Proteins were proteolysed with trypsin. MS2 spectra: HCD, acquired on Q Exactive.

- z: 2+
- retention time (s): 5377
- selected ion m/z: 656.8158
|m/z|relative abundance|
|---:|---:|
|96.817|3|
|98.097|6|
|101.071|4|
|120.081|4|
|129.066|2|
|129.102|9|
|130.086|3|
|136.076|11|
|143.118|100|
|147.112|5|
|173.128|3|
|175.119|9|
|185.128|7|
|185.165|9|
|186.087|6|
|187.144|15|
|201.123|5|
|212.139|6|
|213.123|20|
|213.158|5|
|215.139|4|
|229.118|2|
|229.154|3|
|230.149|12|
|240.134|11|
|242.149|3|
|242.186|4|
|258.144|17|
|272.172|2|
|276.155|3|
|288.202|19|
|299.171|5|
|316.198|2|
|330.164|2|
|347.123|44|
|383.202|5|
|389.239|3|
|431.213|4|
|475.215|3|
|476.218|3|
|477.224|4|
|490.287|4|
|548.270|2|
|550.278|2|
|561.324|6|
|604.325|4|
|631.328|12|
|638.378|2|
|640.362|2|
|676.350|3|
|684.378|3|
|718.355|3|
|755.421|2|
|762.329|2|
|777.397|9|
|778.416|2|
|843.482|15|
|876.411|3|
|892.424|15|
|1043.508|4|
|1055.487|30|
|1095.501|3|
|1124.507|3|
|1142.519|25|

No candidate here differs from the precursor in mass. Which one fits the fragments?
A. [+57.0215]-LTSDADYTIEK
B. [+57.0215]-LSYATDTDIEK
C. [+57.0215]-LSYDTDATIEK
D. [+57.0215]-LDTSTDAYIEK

Candidate C.

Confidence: probable
Peak identities: y1-H2O (129.102), y1-NH3 (130.086), imm(Y) (136.076), a1 (143.118), y1 (147.112), internal-TI-CO (187.144), internal-TI (215.139), a2 (230.149), b2-H2O (240.134), b2 (258.144), y2 (276.155), y6-NH3++ (330.164), y3 (389.239), y4 (490.287), y5 (561.324), y6 (676.350), y7 (777.397), y8 (892.424), y9 (1055.487), y10-H2O (1124.507), y10 (1142.519)